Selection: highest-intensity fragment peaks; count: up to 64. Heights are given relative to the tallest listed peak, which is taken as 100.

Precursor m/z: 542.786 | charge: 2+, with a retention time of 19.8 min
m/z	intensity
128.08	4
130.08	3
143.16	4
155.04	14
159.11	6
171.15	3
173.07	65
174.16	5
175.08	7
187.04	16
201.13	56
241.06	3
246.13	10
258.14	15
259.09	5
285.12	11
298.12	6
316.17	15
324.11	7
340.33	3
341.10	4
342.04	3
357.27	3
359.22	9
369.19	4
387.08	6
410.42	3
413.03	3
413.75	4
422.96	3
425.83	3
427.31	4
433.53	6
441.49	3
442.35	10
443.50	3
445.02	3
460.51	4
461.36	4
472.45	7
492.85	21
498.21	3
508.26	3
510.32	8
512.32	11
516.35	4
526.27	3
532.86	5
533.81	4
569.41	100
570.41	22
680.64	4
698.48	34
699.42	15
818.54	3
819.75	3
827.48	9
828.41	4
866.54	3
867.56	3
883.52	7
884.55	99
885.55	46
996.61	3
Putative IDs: {"AEGEEPLLAR": 0.99}
Modifications: none | Theoretical neutral mass: 1083.5560 Da | Matched intensity: 69% | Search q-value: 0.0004 | Source protein: Hydrogenase, putative (DVU_2400, Q729F1) | Location: 42-51 | Species: Nitratidesulfovibrio vulgaris | Observed mass: 1083.557 Da
Marked peaks: {"175.08": "y1 +R", "246.13": "y2 +A", "359.22": "y3 +L", "472.45": "y4 +L", "569.41": "y5 +P", "285.12": "y5^2", "698.48": "y6 +E", "827.48": "y7 +E", "884.55": "y8 +G", "201.13": "b2 +AE", "258.14": "b3 +G", "387.08": "b4 +E", "516.35": "b5 +E", "866.54": "y8-18", "996.61": "y9-17", "369.19": "b4-18", "498.21": "b5-18", "173.07": "a2", "570.41": "y5 iso1", "699.42": "y6 iso1", "828.41": "y7 iso1", "885.55": "y8 iso1"}

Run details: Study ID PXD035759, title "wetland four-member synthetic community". The proteins had been digested by trypsin. MS instrument: LTQ Orbitrap Elite | fragmentation: HCD. Expect fragment mass errors of up to 0.5 m/z.